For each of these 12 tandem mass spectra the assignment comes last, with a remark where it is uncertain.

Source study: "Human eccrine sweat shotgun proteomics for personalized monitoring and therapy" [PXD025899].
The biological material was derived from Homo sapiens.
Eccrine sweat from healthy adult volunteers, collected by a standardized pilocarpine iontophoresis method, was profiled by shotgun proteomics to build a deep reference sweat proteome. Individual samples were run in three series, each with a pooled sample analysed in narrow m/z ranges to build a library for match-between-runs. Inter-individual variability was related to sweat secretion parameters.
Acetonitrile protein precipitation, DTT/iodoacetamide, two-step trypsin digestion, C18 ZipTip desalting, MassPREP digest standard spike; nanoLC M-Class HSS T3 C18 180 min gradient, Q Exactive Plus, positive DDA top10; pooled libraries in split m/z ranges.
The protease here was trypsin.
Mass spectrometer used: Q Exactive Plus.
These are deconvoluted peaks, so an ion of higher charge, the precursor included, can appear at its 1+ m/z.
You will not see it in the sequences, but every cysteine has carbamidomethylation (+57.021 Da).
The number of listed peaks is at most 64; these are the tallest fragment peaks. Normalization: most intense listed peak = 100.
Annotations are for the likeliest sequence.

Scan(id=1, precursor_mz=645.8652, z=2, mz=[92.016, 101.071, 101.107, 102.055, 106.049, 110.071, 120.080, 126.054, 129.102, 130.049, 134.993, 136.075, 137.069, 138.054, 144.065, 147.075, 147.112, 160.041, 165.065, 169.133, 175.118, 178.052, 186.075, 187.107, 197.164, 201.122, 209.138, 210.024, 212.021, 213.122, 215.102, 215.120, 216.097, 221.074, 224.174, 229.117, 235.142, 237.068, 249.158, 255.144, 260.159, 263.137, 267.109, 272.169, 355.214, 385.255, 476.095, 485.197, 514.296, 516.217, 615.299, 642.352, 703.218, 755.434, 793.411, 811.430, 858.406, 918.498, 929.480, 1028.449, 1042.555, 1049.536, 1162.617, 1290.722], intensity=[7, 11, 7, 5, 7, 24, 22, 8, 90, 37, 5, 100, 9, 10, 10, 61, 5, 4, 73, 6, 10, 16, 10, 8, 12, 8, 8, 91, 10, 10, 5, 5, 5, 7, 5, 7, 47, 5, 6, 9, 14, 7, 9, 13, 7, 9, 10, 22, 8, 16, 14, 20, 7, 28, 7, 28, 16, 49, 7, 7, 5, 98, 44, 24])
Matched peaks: y1 175.12; y2 272.17; y3 385.26; y4 514.30; y5 642.35; y6 755.43; y7 918.50; y8 1049.54; y9 1162.62; y2-NH3 255.14; b2-H2O 224.17; b3-H2O 355.21; a1 101.11; parent 1290.72; Imm-Q 101.07; Imm-E 102.06; Imm-Y 136.08
Putative peptide: KLMYLQELPR
How sure: 99%
Chemical formula: C59H99N15O15S
Precursor mass error: -0.6 ppm
Backbone bonds with an ion: 9 of 9
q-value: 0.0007

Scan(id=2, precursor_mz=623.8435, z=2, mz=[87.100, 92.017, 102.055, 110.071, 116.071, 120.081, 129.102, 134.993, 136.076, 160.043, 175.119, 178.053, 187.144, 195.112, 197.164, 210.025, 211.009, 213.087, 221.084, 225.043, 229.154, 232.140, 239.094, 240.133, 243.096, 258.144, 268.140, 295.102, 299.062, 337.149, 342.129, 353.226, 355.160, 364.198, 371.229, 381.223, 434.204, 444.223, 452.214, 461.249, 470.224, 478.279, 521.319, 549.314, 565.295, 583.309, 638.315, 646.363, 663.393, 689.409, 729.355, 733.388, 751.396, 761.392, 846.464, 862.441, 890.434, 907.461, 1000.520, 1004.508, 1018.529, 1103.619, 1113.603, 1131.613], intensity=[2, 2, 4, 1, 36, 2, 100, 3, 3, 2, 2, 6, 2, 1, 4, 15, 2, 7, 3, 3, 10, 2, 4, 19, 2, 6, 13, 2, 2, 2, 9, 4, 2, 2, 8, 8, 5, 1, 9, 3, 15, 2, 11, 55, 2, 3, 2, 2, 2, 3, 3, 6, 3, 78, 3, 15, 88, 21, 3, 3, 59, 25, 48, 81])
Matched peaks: y1 116.07; y2 229.15; b2 268.14; b3 381.22; b4 478.28; b5 549.31; b6 646.36; b7 761.39; b8 890.43; b9 1018.53; b10 1131.61; y5-H2O 583.31; y7-H2O 751.40; b3-NH3 364.20; b4-NH3 461.25; b9-H2O 1000.52; b10-H2O 1113.60; a3 353.23; a5 521.32; a8 862.44; a10 1103.62; int PD 213.09; int EK-H2O 240.13; int EK 258.14; int PDE 342.13; int EKI 371.23; int PDEK 470.22; int PAPDEK 638.32; Imm-E 102.06
Putative peptide: (pyro)-QRLPAPDEKIP
How sure: 99%
Chemical formula: C56H91N15O17
Precursor mass error: +0.6 ppm
Backbone bonds with an ion: 9 of 10
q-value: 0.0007

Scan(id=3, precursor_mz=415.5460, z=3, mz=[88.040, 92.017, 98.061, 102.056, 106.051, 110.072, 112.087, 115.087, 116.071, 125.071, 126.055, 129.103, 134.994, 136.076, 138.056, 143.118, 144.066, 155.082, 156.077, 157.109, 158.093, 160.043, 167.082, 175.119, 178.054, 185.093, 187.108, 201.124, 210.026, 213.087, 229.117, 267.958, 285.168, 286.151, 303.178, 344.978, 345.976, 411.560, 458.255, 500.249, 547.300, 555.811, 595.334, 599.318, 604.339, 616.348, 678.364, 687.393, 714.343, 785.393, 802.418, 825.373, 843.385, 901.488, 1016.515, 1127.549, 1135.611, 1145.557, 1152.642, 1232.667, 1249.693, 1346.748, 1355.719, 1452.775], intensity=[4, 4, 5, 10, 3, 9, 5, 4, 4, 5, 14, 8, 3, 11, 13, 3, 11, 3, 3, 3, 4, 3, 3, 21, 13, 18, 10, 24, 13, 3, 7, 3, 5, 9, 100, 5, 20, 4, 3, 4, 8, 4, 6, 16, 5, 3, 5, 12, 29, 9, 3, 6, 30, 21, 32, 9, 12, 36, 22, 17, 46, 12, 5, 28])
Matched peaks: y1 175.12; y2 303.18; y5 687.39; y6 802.42; y7 901.49; y8 1016.52; y9 1145.56; b2 229.12; b6 714.34; y1-H2O 157.11; y1-NH3 158.09; y2-H2O 285.17; y2-NH3 286.15; y6-NH3 785.39; y8-NH3++ 500.25; y9-H2O 1127.55; a2 201.12; Imm-D 88.04; Imm-E 102.06; Imm-R-NH3 112.09
Putative peptide: VEDVDRLDQR
How sure: 99%
Chemical formula: C50H85N17O20
Precursor mass error: +0.4 ppm
Backbone bonds with an ion: 8 of 9
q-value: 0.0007

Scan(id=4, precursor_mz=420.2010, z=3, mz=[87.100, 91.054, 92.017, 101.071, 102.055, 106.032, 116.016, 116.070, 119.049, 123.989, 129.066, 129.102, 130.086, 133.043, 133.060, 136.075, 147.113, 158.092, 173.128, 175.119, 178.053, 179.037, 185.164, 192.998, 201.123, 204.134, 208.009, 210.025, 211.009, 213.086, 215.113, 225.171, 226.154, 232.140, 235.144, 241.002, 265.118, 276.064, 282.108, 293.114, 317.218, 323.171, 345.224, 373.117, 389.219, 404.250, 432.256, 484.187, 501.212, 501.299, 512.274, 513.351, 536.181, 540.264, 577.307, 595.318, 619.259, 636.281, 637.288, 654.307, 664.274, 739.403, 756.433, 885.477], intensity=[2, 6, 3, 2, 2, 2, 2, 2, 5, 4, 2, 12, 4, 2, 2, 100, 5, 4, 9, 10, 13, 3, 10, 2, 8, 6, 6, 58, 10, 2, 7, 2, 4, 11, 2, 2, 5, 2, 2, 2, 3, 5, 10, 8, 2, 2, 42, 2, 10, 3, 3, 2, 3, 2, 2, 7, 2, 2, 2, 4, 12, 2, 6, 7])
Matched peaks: y1 175.12; y2 232.14; y3 345.22; y4 432.26; y5 595.32; b2 226.15; b4 501.21; b5 664.27; y1-NH3 158.09; y2-NH3 215.11; y5-H2O 577.31; b3-H2O 323.17; b4-NH3 484.19; a5 636.28; int SI-CO 173.13; int SI 201.12; int PD 213.09; int DC 276.06; int PDC 373.12; int PDCY 536.18; Imm-C(cam) 133.04; Imm-Y 136.08
Putative peptide: KPDCYYSIGR
How sure: 99%
Chemical formula: C55H83N15O17S
Precursor mass error: -0.0 ppm
Backbone bonds with an ion: 7 of 9
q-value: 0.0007

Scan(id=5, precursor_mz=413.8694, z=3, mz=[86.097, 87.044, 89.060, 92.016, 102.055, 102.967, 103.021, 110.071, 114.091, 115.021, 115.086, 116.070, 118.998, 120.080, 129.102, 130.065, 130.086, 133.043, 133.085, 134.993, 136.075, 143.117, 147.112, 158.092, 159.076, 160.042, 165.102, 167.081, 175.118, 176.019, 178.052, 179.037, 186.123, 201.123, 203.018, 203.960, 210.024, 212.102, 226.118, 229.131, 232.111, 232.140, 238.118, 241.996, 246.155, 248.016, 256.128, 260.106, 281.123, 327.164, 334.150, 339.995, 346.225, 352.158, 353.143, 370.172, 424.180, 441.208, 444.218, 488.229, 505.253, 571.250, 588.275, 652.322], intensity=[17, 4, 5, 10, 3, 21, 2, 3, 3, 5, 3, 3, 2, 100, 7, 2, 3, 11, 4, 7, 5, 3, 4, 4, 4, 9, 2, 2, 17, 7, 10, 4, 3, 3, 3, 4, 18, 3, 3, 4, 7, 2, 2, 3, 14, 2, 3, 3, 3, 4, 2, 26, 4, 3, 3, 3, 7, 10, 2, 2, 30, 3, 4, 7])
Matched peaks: y1 175.12; y2 246.16; y4 505.25; y5 652.32; b2 212.10; b4 370.17; b5 441.21; b6 588.28; y1-NH3 158.09; y2-NH3 229.13; y4-NH3 488.23; b3-H2O 281.12; b4-H2O 352.16; b4-NH3 353.14; b5-NH3 424.18; b6-NH3 571.25; int SA 159.08; int CV-CO 232.11; int PSA-H2O 238.12; int PSA 256.13; int CV 260.11; int PSAA 327.16; Imm-F 120.08; Imm-C(cam) 133.04
Putative peptide: NPSAAFFCVAR
How sure: 99%
Chemical formula: C55H82N16O15S
Precursor mass error: -0.2 ppm
Backbone bonds with an ion: 7 of 10
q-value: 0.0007

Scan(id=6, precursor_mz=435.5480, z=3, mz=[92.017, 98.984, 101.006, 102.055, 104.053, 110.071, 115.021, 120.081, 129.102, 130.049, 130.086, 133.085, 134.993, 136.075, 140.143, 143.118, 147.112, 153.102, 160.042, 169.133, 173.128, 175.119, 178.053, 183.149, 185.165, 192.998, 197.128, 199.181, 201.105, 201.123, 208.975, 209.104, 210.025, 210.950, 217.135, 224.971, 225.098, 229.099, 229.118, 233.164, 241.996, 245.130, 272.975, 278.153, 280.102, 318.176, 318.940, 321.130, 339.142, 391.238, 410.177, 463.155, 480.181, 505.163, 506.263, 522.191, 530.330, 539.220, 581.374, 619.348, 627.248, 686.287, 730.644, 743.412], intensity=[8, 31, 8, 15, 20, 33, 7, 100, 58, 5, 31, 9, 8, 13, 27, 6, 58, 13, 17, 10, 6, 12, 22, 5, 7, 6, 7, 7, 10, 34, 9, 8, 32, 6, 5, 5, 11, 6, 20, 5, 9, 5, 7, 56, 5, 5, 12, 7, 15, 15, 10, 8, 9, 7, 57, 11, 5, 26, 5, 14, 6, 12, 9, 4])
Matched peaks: y1 147.11; y2 278.15; y3 391.24; y4 506.26; y5 619.35; b3 339.14; b4 410.18; b5 539.22; b6 686.29; y1-H2O 129.10; y1-NH3 130.09; b3-H2O 321.13; b5-NH3 522.19; int LD-CO 201.12; int HA 209.10; int IM-CO 217.14; int SH 225.10; int LD 229.12; int IM 245.13; Imm-E 102.06; Imm-M 104.05; Imm-H 110.07; Imm-F 120.08
Putative peptide: NSHAEFLDIMK
How sure: 99%
Chemical formula: C57H89N15O18S
Precursor mass error: -0.7 ppm
Backbone bonds with an ion: 8 of 10
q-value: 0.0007

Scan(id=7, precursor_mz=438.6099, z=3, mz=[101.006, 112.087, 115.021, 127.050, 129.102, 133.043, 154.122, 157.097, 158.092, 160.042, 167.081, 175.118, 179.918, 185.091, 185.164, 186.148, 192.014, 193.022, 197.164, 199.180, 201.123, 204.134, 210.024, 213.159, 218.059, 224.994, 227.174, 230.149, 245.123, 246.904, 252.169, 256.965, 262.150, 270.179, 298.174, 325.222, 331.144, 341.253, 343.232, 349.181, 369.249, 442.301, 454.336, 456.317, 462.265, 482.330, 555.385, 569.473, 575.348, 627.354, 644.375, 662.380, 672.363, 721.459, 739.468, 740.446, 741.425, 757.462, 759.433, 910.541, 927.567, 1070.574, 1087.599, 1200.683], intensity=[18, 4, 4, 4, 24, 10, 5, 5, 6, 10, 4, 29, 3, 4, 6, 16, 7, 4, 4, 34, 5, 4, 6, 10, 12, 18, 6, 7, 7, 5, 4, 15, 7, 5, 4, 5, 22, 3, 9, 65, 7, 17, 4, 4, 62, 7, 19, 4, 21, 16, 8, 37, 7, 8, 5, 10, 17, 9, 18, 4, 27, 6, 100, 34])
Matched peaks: y1 175.12; y2 262.15; y3 349.18; y4 462.27; y5 575.35; y6 662.38; y7 759.43; b2 230.15; b3 343.23; b4 442.30; b5 555.39; b7 739.47; y1-NH3 158.09; y2-NH3 245.12; y6-H2O 644.38; y7-H2O 741.43; b3-H2O 325.22; b7-H2O 721.46; int LPS 298.17; int KLV 341.25; int KLVL 454.34; Imm-R-NH3 112.09
Putative peptide: TKLVLPSLISSR
How sure: 99%
Chemical formula: C59H108N16O17
Precursor mass error: +0.0 ppm
Backbone bonds with an ion: 10 of 11
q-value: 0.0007

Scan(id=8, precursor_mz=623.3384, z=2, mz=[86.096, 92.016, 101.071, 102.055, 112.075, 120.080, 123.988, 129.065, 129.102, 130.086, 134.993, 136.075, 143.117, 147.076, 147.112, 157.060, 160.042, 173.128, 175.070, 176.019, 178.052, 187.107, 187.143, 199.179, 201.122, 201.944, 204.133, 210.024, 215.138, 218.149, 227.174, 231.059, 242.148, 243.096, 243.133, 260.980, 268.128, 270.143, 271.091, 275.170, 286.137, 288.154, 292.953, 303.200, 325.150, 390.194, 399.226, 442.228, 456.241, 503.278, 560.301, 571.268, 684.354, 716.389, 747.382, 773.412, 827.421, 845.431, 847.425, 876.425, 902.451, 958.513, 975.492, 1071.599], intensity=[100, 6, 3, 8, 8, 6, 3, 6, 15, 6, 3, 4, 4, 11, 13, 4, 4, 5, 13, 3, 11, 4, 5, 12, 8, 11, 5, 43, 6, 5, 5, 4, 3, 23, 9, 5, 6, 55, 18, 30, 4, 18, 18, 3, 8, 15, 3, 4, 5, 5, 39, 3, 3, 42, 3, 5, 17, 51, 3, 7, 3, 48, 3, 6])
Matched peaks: nothing assigned
Putative peptide: unidentified

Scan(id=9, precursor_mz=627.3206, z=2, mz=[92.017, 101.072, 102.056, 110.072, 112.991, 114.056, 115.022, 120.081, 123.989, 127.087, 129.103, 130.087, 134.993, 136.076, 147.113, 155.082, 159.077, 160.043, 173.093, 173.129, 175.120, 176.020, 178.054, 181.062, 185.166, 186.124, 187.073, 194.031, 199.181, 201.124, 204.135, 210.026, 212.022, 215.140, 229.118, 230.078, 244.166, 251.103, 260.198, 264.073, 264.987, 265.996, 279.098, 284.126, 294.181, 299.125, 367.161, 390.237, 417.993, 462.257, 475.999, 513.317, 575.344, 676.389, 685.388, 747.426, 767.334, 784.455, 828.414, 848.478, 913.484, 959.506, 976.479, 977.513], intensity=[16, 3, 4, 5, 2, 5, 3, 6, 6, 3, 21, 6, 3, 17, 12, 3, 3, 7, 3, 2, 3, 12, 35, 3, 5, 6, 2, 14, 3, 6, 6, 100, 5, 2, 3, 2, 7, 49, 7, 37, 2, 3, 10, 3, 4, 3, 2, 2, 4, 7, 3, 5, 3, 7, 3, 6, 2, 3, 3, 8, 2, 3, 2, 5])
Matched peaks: y1 147.11; y2 244.17; y6 685.39; y7 784.46; b2 187.07; y1-H2O 129.10; y1-NH3 130.09; a2 159.08; Imm-E 102.06
Putative peptide: GEGPEVDVNLPK
How sure: 65%

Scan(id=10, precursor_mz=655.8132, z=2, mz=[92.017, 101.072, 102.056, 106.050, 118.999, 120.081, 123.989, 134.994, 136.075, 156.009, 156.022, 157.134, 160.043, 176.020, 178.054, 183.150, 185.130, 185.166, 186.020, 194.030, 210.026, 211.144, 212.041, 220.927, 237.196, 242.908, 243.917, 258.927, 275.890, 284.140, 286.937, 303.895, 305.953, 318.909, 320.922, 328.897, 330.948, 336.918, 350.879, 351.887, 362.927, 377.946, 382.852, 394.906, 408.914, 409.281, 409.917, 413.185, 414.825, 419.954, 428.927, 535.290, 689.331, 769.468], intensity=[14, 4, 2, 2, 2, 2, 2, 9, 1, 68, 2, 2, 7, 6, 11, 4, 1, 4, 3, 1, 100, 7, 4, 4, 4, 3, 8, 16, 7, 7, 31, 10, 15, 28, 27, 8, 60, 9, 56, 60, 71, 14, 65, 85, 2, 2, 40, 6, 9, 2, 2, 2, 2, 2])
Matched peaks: nothing assigned
Putative peptide: unknown

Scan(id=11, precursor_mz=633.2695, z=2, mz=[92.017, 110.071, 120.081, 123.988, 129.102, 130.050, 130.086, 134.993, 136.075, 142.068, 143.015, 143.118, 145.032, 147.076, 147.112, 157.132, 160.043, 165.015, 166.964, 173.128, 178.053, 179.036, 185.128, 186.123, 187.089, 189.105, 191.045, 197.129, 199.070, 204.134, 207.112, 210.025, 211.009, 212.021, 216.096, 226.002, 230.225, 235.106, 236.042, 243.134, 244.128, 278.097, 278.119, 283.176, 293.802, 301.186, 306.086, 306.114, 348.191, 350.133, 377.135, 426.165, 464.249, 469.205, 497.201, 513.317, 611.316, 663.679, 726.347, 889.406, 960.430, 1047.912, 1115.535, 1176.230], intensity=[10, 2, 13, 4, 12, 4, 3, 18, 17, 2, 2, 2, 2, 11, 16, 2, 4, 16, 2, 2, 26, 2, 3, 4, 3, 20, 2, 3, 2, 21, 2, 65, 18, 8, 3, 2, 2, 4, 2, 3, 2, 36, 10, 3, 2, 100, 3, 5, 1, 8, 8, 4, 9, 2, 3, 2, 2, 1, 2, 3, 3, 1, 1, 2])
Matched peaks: nothing assigned
Putative peptide: none found

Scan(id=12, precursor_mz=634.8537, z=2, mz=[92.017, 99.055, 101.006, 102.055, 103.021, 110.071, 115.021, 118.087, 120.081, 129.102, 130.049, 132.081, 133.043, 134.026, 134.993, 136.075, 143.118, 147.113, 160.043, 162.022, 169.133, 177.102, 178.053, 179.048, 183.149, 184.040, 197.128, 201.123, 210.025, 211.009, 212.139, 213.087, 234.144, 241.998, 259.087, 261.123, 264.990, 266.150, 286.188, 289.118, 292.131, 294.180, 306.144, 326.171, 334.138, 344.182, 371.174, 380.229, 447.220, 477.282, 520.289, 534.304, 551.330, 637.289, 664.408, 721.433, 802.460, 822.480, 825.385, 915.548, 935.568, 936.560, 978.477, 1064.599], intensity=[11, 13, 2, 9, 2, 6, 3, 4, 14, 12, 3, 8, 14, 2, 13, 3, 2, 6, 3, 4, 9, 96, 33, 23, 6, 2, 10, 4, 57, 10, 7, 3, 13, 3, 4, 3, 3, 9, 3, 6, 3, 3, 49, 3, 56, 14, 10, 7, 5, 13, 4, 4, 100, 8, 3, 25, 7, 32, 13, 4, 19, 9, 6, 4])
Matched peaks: nothing assigned
Putative peptide: not identified